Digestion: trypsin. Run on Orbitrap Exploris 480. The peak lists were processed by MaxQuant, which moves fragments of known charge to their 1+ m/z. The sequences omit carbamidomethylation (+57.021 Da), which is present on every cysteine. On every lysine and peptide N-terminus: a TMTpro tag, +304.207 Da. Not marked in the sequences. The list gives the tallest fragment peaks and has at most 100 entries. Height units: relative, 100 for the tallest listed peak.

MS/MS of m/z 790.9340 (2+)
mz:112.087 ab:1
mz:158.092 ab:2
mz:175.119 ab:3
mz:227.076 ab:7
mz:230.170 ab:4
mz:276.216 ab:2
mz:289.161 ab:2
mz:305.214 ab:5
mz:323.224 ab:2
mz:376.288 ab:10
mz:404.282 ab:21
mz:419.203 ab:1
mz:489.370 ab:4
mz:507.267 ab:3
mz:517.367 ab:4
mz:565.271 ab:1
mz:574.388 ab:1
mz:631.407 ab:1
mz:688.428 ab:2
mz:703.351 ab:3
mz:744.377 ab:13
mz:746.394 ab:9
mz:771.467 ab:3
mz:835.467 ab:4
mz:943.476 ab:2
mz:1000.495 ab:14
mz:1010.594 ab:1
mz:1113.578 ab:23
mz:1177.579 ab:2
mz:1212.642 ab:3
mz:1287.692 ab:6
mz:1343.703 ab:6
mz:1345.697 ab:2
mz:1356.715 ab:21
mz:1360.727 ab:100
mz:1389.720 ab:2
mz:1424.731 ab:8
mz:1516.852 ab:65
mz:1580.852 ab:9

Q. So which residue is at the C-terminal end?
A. Arginine [R].

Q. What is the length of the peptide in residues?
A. 14 residues in total.

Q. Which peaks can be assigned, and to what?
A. 1113.578 y13-64, 404.282 b1, 1000.495 y12-64, 376.288 a1, 746.394 y8, 1580.852 parent, 305.214 whole tag, 489.370 a2, 517.367 b2, 835.467 b6, 771.467 b6-64, 507.267 y5, 175.119 y1, 688.428 b5, 289.161 y3, 1177.579 y13, 158.092 y1-17, 943.476 y11-64, 1010.594 b9-64, 112.087 immonium R-17, 631.407 b4, 419.203 y4-17, 574.388 b3

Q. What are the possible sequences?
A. VIGGGM[Oxidation]PAAAFGGR
Probability: 99%
Runners-up: nothing close

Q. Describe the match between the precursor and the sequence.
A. Taking 790.9305 as the calculated m/z, the error equals +4.4 ppm.

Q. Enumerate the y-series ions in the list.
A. y1, y3, y5, y8 and y13.